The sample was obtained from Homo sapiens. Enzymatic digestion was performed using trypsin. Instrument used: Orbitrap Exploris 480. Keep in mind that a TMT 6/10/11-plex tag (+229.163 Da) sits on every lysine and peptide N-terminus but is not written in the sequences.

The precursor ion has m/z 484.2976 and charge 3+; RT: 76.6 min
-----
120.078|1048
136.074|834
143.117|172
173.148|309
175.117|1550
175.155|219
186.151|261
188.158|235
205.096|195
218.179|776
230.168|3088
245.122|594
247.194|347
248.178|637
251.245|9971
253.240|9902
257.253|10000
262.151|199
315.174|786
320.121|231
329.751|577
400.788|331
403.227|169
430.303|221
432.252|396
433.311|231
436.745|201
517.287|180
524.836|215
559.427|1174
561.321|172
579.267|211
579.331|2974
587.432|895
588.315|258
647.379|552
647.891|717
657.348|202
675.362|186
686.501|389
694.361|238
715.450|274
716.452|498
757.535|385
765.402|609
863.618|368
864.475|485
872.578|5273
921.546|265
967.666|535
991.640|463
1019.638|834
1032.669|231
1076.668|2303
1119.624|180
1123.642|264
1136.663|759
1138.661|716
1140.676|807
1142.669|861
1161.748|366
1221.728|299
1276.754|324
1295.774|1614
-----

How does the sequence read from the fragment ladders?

Precursor m/z = 484.2976, charge = 3+, neutral mass = 1449.871 Da.

The y ions, taken from the C-terminus, build up from water plus a proton (19.018):
y1 175.117: +156.099 = R
y2 262.151: +87.034 = S
y4 432.252: +170.101 = tentatively A + V, or G + L/I, order unknown
y5 579.331: +147.079 = F
y6 694.361: +115.030 = D
y7 765.402: +71.041 = A
y8 864.475: +99.073 = V
Delta (MH+ - last y): 586.40 = K(+229.16) with the terminal +229.16

Starting from a proton (1.007), the b series reads from the N-terminus:
b1 587.432: +586.425 = K(+229.16) with the terminal +229.16
b2 686.501: +99.069 = V
b3 757.535: +71.034 = A
b4 872.578: +115.043 = D
b5 1019.638: +147.060 = F
b6 1076.668: +57.030 = G
MH+ - H2O - last b ion: 356.20 = residues not identified by this step

b 1076.668 plus y 262.151 differs from the neutral mass plus two protons by 113.07 = L/I

Match = KVADFGLSR, mass (calc.) = 1449.871 Da. Caveat: nothing in these steps tells L from I.

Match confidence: secure, 99%
Ions assigned: 872.578: b4; 579.331: y5; 1076.668: b6; 175.117: y1; 559.427: a1; 120.078: Imm-F; 587.432: b1; 1019.638: b5; 765.402: y7; 245.122: y2-NH3; 864.475: y8; 991.640: a5; 432.252: y4; 686.501: b2; 757.535: b3; 1276.754: b8; 694.361: y6; 262.151: y2; 561.321: y5-H2O